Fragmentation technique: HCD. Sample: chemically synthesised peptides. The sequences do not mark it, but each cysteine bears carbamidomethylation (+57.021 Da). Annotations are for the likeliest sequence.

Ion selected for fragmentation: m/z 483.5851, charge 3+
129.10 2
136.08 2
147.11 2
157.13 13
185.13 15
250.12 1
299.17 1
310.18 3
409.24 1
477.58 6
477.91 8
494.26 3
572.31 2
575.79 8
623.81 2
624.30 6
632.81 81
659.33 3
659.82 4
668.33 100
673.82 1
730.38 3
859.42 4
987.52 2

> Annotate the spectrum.
129.10 y1-H2O | 136.08 imm(Y) | 147.11 y1 | 157.13 a2 | 185.13 b2 | 299.17 b3 | 310.18 y2 | 409.24 y3 | 477.58 p-H2O 3+ | 477.91 p-NH3 3+ | 494.26 y8 2+ | 572.31 y4 | 575.79 y9 2+ | 623.81 y10-H2O 2+ | 624.30 y10-NH3 2+ | 632.81 y10 2+ | 659.33 y11-H2O 2+ | 659.82 y11-NH3 2+ | 668.33 y11 2+ | 730.38 y6 | 859.42 y7 | 987.52 y8

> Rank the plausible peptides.
IANYKEGTYVYK
Est. probability: 99%

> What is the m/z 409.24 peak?
The annotation at m/z 409.24 is y3, which stands for the last 3 residues (VYK), charge 1+.

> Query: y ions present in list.
y1, y2, y3, y4, y6, y7, y8, y9, y10 and y11.